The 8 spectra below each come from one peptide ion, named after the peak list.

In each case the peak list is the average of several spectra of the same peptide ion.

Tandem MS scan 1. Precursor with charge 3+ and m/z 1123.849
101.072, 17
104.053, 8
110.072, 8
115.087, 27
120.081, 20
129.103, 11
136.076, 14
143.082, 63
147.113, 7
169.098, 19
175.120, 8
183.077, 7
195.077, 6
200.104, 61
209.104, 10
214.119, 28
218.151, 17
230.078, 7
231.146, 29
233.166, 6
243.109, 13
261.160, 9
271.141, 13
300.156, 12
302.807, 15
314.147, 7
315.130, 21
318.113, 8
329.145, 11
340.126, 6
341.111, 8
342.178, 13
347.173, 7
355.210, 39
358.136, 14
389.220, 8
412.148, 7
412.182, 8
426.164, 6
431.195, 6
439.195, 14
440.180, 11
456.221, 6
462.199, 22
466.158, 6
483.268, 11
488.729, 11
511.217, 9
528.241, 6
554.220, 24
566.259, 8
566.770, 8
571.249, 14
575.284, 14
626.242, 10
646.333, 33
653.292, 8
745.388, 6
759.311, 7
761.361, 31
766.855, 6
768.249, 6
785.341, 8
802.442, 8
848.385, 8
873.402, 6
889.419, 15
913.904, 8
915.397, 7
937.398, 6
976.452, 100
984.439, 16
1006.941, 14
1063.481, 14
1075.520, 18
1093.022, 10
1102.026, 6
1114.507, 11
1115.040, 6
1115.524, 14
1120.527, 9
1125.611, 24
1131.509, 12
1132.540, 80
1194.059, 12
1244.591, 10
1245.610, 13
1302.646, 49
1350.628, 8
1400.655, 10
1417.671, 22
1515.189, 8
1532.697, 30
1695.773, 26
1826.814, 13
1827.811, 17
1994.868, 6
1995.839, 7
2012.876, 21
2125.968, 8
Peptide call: AAAQNDVDAQFLLGEMYDDGLGVSQDYQHAK
Reliability: 0.99
Alternatives: n/a
Intensity explained: 80%
Order not shown by the fragments: A9-Q10, G14-E15, G20-L21
Matched peaks: 147.11 -> y1 +K, 218.15 -> y2 +A, 355.21 -> y3 +H, 483.27 -> y4 +Q, 646.33 -> y5 +Y, 761.36 -> y6 +D, 889.42 -> y7 +Q, 976.45 -> y8 +S, 488.73 -> y8^2, 1075.52 -> y9 +V, 1132.54 -> y10 +G, 566.77 -> y10^2, 1302.65 -> y12 +GL, 1417.67 -> y13 +D, 1532.70 -> y14 +D, 766.86 -> y14^2, 1695.77 -> y15 +Y, 848.39 -> y15^2, 1826.81 -> y16 +M, 913.90 -> y16^2, 2012.88 -> y18 +GE, 1006.94 -> y18^2, 2125.97 -> y19 +L, 1063.48 -> y19^2, 1350.63 -> y24^2, 143.08 -> b2 +AA, 214.12 -> b3 +A, 342.18 -> b4 +Q, 456.22 -> b5 +N, 571.25 -> b6 +D, 785.34 -> b8 +VD, 984.44 -> b10 +AQ, 1131.51 -> b11 +F, 1244.59 -> b12 +L, 129.10 -> y1-H2O, 1115.52 -> y10-NH3, 1400.66 -> y13-NH3, 1994.87 -> y18-H2O, 1995.84 -> y18-NH3, 439.20 -> b5-NH3, 554.22 -> b6-NH3, 653.29 -> b7-NH3, 115.09 -> a2, 200.10 -> int. AQ, 209.10 -> int. HA, 230.08 -> int. ND, 233.17 -> int. FL-CO, 243.11 -> int. QN, 261.16 -> int. FL, 271.14 -> int. AAQ, 300.16 -> int. LGE, 314.15 -> int. AQN, 315.13 -> int. DAQ, 318.11 -> int. GEM, 329.15 -> int. NDV, 347.17 -> int. AQF, 358.14 -> int. QND, 389.22 -> int. QFL, 431.20 -> int. LGEM, 462.20 -> int. DAQF, 101.07 -> imm Q, 104.05 -> imm M, 110.07 -> imm H, 120.08 -> imm F, 136.08 -> imm Y, 1245.61 -> b12 M+1, 1827.81 -> y16 M+1

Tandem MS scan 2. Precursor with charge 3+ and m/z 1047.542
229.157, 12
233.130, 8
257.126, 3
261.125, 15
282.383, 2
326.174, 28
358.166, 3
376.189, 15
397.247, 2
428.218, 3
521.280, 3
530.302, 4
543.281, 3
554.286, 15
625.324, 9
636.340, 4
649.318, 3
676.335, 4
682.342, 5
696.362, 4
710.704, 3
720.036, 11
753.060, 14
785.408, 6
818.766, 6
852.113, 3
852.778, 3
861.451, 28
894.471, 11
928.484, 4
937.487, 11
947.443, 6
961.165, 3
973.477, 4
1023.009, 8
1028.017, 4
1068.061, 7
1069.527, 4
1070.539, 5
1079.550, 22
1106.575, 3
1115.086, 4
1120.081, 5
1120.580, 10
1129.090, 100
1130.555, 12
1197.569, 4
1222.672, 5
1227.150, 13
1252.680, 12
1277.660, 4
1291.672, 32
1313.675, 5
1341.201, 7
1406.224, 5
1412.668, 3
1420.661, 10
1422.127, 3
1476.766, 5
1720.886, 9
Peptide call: AGQSVQFDVHQGPKGNHASVIVPVEVEAAVA
Reliability: 0.90
Alternatives: n/a
Intensity explained: 50%
Organism: Escherichia coli
Order not shown by the fragments: A1-Q3, S4-H10, G12-P13, K14-S19, P23-V24, E27-A29, V30-A31
Matched peaks: 257.13 -> b3 +AGQ, 1069.53 -> b10, 1197.57 -> b11 +Q, 676.34 -> b13^2 +GP, 973.48 -> b19^2, 1023.01 -> b20^2 +V, 1079.55 -> b21^2 +I, 1129.09 -> b22^2 +V, 1227.15 -> b24^2 +PV, 1291.67 -> b25^2 +E, 1341.20 -> b26^2 +V, 1476.77 -> b29^2 +EAA, 1070.54 -> b21-H2O^2, 1120.08 -> b22-H2O^2, 1120.58 -> b22-NH3^2, 326.17 -> int. PVE, 358.17 -> int. EVE, 554.29 -> int. PVEVE, 625.32 -> int. PVEVEA

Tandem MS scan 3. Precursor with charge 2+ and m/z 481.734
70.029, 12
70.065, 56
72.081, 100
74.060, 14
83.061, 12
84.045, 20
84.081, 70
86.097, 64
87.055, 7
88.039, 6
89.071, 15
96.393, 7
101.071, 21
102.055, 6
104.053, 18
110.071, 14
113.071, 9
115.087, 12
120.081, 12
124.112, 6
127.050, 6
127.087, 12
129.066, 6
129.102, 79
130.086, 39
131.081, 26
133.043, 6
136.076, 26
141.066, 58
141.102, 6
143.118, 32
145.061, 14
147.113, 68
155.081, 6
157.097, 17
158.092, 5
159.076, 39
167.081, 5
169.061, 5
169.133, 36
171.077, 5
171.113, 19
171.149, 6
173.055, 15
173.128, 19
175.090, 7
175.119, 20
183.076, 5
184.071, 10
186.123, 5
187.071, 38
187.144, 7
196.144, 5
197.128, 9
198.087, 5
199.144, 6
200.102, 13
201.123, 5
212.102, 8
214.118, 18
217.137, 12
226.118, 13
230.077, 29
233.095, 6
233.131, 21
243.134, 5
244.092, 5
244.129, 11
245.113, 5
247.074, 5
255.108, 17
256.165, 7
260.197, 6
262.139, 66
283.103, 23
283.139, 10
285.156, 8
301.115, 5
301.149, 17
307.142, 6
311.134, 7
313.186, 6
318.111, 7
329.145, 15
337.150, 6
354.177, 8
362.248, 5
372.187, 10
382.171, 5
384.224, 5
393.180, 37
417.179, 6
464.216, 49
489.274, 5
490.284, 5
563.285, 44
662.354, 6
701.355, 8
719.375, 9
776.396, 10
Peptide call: AN[Deamidated]GGVVAMDK
Reliability: 0.99
Alternatives: n/a
Intensity explained: 48%
Order not shown by the fragments: A1-N2
Matched peaks: 147.11 -> y1 +K, 262.14 -> y2 +D, 393.18 -> y3 +M, 464.22 -> y4 +A, 563.29 -> y5 +V, 662.35 -> y6 +V, 719.38 -> y7 +G, 776.40 -> y8 +G, 187.07 -> b2 +AN[Deamidated], 244.09 -> b3 +G, 301.12 -> b4 +G, 129.10 -> y1-H2O, 130.09 -> y1-NH3, 244.13 -> y2-H2O, 245.11 -> y2-NH3, 169.06 -> b2-H2O, 283.10 -> b4-H2O, 382.17 -> b5-H2O, 159.08 -> a2, 214.12 -> int. GGV, 230.08 -> int. N[Deamidated]GG, 256.17 -> int. GVV, 313.19 -> int. GGVV, 318.11 -> int. AMD, 329.15 -> int. N[Deamidated]GGV, 417.18 -> int. VAMD, 72.08 -> imm V, 84.08 -> imm K-NH3, 88.04 -> imm D, 104.05 -> imm M

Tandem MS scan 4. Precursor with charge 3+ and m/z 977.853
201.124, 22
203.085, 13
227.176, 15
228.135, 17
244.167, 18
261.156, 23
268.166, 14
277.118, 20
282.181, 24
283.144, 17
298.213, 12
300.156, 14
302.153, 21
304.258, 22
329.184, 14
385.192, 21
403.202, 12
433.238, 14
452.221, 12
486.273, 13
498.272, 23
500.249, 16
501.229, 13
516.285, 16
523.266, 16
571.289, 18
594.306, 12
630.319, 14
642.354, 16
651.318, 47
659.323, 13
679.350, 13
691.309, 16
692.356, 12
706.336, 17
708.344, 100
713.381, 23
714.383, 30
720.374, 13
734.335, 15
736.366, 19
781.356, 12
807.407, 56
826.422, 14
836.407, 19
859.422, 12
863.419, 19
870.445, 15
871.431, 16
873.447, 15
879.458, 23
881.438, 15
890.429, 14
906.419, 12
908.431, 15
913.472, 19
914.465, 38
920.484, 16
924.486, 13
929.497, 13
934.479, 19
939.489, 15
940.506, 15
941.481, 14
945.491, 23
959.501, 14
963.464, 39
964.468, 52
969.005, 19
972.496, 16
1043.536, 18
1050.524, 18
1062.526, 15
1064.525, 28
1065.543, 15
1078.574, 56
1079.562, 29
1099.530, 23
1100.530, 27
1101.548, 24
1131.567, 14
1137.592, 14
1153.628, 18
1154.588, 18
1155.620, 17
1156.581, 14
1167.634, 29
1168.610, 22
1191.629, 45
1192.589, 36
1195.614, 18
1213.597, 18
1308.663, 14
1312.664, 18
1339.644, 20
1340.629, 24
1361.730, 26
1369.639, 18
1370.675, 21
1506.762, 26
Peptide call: AMVTINPEINM[Oxidation]GVLAGIITGLVGGAAYNR
Reliability: 0.99
Alternatives: n/a
Intensity explained: 30%
Organism: Escherichia coli
Order not shown by the fragments: A1-M2, P7-A15, G16-I17, T19-G20, Y27-R29
Matched peaks: 452.22 -> y3 +YNR, 523.27 -> y4 +A, 594.31 -> y5 +A, 651.32 -> y6 +G, 708.34 -> y7 +G, 807.41 -> y8 +V, 920.48 -> y9 +L, 1078.57 -> y11 +TG, 1191.63 -> y12 +I, 1361.73 -> y14 +GI, 203.09 -> b2 +AM, 302.15 -> b3 +V, 403.20 -> b4 +T, 516.29 -> b5 +I, 630.32 -> b6 +N, 691.31 -> y7-NH3, 385.19 -> b4-H2O, 498.27 -> b5-H2O, 1065.54 -> b10-H2O, 1213.60 -> b11-NH3, 1369.64 -> b13-NH3, 329.18 -> int. TIN, 1079.56 -> y11 M+1

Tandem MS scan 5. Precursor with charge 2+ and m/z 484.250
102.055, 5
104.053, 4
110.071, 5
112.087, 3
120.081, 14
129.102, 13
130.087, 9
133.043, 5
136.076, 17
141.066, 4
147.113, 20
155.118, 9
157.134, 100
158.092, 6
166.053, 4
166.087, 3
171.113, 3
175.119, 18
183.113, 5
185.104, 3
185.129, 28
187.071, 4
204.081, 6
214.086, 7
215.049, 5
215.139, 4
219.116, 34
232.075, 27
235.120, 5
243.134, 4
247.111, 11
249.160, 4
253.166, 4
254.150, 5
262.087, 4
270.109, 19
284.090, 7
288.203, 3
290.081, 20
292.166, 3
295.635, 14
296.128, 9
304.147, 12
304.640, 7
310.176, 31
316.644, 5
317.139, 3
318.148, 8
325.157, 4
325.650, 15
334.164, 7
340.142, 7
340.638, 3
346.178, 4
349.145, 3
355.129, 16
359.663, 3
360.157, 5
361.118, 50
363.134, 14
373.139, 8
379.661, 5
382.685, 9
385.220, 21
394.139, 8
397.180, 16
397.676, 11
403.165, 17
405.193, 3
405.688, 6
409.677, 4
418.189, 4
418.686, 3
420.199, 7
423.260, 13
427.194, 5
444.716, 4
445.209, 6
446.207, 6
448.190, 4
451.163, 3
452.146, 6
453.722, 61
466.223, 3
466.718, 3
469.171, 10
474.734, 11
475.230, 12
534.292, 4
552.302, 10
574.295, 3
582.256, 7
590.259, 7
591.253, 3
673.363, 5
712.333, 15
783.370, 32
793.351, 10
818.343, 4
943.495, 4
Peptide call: ALAC[Carbamidomethyl]ELYK
Reliability: 0.99
Alternatives: n/a
Intensity explained: 36%
Organism: Escherichia coli
Order not shown by the fragments: A1-L2
Matched peaks: 147.11 -> y1 +K, 310.18 -> y2 +Y, 423.26 -> y3 +L, 552.30 -> y4 +E, 712.33 -> y5 +C[Carbamidomethyl], 783.37 -> y6 +A, 185.13 -> b2 +AL, 129.10 -> y1-H2O, 130.09 -> y1-NH3, 292.17 -> y2-H2O, 534.29 -> y4-H2O, 157.13 -> a2, 361.12 -> int. AC[Carbamidomethyl]E, 403.17 -> int. C[Carbamidomethyl]EL, 102.06 -> imm E, 133.04 -> imm C(cam), 136.08 -> imm Y

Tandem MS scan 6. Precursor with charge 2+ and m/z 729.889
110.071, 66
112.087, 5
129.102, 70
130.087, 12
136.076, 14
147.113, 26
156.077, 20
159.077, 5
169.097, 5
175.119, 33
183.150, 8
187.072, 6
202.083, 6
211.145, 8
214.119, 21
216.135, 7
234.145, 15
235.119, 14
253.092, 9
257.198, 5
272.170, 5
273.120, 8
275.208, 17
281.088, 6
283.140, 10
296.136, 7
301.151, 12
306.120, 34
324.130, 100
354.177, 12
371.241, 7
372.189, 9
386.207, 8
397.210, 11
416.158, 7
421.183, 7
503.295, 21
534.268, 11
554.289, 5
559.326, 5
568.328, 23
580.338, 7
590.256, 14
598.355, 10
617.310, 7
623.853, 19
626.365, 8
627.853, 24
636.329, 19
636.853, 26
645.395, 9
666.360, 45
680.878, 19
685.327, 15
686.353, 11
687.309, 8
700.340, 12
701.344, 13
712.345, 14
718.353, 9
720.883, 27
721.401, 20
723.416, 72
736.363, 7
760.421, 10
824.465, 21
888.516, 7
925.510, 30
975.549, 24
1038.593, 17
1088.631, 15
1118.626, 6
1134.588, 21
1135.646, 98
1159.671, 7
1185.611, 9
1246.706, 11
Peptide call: ADHPLTTPPPKER
Reliability: 0.99
Alternatives: n/a
Intensity explained: 51%
Organism: Escherichia coli
Order not shown by the fragments: A1-D2, P9-E12
Matched peaks: 175.12 -> y1 +R, 626.37 -> y5, 723.42 -> y6 +P, 824.47 -> y7 +T, 925.51 -> y8 +T, 1038.59 -> y9 +L, 1135.65 -> y10 +P, 568.33 -> y10^2, 636.85 -> y11^2 +H, 187.07 -> b2 +AD, 324.13 -> b3 +H, 421.18 -> b4 +P, 534.27 -> b5 +L, 736.36 -> b7 +TT, 1118.63 -> y10-NH3, 559.33 -> y10-H2O^2, 627.85 -> y11-H2O^2, 306.12 -> b3-H2O, 617.31 -> b6-H2O, 718.35 -> b7-H2O, 159.08 -> a2, 296.14 -> a3, 720.88 -> parent-H2O^2, 183.15 -> int. PL-CO, 211.15 -> int. PL, 235.12 -> int. HP, 253.09 -> int. DH, 397.21 -> int. TTPP, 110.07 -> imm H, 112.09 -> imm R-NH3

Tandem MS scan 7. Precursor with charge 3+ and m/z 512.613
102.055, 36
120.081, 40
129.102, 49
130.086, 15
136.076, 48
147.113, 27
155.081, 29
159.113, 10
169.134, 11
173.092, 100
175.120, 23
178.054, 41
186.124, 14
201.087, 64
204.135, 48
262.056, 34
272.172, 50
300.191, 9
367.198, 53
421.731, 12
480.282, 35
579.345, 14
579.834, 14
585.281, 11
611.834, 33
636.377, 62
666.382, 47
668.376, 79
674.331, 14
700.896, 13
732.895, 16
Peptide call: AEIM[Oxidation]RGPVSVLYGK
Reliability: 0.99
Alternatives: n/a
Intensity explained: 78%
Organism: Escherichia coli
Order not shown by the fragments: M4-G6, P7-V8
Matched peaks: 147.11 -> y1 +K, 204.14 -> y2 +G, 367.20 -> y3 +Y, 480.28 -> y4 +L, 579.35 -> y5 +V, 666.38 -> y6 +S, 611.83 -> y11^2, 668.38 -> y12^2 +I, 732.90 -> y13^2 +E, 201.09 -> b2 +AE, 674.33 -> b6, 129.10 -> y1-H2O, 130.09 -> y1-NH3, 186.12 -> y2-H2O, 579.83 -> y11-CH4SO^2, 636.38 -> y12-CH4SO^2, 700.90 -> y13-CH4SO^2, 173.09 -> a2, 155.08 -> int. GP, 300.19 -> int. SVL, 102.06 -> imm E, 136.08 -> imm Y

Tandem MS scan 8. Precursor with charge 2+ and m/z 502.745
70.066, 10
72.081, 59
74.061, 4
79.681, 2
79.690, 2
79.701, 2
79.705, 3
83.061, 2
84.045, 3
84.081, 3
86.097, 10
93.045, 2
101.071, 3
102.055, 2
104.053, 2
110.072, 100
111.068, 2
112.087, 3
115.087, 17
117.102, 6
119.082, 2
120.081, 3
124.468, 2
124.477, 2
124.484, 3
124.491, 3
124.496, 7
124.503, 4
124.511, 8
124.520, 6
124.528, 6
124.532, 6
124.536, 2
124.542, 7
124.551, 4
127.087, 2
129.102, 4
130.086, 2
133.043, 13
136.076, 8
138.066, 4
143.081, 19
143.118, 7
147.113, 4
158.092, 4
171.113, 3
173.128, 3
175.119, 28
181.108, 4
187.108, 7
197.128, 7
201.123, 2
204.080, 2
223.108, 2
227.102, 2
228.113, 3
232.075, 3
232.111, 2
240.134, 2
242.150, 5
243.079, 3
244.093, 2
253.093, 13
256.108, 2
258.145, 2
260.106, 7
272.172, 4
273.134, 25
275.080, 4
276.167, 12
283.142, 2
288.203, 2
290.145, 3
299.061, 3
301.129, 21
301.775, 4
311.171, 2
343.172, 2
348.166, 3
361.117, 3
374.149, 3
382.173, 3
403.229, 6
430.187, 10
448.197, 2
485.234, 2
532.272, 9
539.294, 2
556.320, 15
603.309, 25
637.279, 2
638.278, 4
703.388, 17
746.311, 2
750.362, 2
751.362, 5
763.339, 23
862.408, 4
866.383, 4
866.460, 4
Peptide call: AAVC[Carbamidomethyl]AELDR
Reliability: 0.99
Alternatives: n/a
Intensity explained: 34%
Organism: Escherichia coli
Order not shown by the fragments: none
Matched peaks: 175.12 -> y1 +R, 290.15 -> y2 +D, 403.23 -> y3 +L, 532.27 -> y4 +E, 603.31 -> y5 +A, 763.34 -> y6 +C[Carbamidomethyl], 382.17 -> y6^2, 862.41 -> y7 +V, 143.08 -> b2 +AA, 242.15 -> b3 +V, 158.09 -> y1-NH3, 746.31 -> y6-NH3, 115.09 -> a2, 361.12 -> int. C[Carbamidomethyl]AE, 72.08 -> imm V, 84.05 -> imm E-H2O, 86.10 -> imm L/I, 102.06 -> imm E, 112.09 -> imm R-NH3, 133.04 -> imm C(cam)

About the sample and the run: Species: Escherichia coli. Fragmentation by HCD.